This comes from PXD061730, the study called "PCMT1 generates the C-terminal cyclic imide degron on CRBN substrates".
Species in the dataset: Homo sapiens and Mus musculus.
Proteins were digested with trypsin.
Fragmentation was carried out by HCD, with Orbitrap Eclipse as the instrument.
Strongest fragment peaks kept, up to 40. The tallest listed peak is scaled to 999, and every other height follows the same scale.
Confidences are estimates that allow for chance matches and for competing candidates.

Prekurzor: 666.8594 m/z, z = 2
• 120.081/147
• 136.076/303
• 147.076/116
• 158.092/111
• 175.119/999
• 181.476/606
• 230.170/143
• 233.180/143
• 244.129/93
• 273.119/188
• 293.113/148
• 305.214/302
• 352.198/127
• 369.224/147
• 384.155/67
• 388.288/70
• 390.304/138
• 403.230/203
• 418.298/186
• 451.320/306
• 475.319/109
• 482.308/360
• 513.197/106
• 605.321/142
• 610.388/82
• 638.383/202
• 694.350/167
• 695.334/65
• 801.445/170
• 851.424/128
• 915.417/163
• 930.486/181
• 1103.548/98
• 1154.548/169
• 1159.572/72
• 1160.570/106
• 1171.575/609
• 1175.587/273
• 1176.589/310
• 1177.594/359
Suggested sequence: (+304.21)-IGYYEIDR - 99%
Modified residues: a TMTpro tag on the N-terminus; Formula: C55[13C]7H94N12[15N]2O18; Calculated mass: 1331.7046 Da; Backbone bonds with an ion: 6 of 7; Residues whose order the peaks leave open: I6-D7
Peak identities: {"175.119": "y1+", "136.076": "imm Y", "305.214": "whole tag", "403.230": "y3+", "638.383": "b3+", "273.119": "y2-NH3+", "418.298": "b1+", "930.486": "b5+", "801.445": "b4+", "915.417": "y7+", "390.304": "a1+", "158.092": "y1-NH3+", "475.319": "b2+", "513.197": "int(GYYE)", "610.388": "a3+", "384.155": "int(GYY)", "695.334": "y5+"}